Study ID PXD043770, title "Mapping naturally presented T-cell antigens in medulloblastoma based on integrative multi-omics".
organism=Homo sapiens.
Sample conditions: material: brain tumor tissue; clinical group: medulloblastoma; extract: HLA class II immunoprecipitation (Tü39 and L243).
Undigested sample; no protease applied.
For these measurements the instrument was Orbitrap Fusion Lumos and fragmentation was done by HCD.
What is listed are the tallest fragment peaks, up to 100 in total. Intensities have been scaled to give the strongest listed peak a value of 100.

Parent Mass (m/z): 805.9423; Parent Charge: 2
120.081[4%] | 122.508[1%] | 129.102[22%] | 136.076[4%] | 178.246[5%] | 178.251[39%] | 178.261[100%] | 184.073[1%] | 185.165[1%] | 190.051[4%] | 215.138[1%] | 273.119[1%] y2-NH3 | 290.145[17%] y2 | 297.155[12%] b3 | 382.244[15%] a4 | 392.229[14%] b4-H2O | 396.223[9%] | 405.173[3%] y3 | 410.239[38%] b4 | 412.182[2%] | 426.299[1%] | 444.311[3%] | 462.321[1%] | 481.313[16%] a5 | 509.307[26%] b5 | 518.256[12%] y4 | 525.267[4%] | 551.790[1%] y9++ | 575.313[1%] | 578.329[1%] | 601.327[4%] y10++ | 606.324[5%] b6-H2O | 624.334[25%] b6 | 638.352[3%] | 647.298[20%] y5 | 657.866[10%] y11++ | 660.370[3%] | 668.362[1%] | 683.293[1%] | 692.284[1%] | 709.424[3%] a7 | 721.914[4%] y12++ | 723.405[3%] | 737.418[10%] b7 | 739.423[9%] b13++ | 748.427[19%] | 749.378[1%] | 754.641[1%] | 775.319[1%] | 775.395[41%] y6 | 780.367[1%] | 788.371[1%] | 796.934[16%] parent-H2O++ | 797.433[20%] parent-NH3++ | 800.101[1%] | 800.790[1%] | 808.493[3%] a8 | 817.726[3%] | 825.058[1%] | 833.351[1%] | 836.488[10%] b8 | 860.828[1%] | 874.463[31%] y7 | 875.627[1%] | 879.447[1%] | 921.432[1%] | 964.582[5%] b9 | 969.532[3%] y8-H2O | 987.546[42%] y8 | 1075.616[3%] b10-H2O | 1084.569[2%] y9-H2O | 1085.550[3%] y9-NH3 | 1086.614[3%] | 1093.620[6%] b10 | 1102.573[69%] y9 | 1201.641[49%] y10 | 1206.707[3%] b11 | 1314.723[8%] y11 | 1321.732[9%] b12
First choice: [Gln->pyro-Glu]-QGKIVDLVKELDRD (prob. 99%)
Modified residues: cyclisation to pyroglutamate on the N-terminus
Formula: C70H119N19O24
Calculated monoisotopic mass: 1609.8675 Da
Intensity explained: 69%
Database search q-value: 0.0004
From protein: Alpha-1-antitrypsin (SERPINA1, P01009)
Location: 190-203
Protein's organism: Homo sapiens
Precursor neutral mass: 1609.870 Da
Order not shown by the fragments: Q1-G2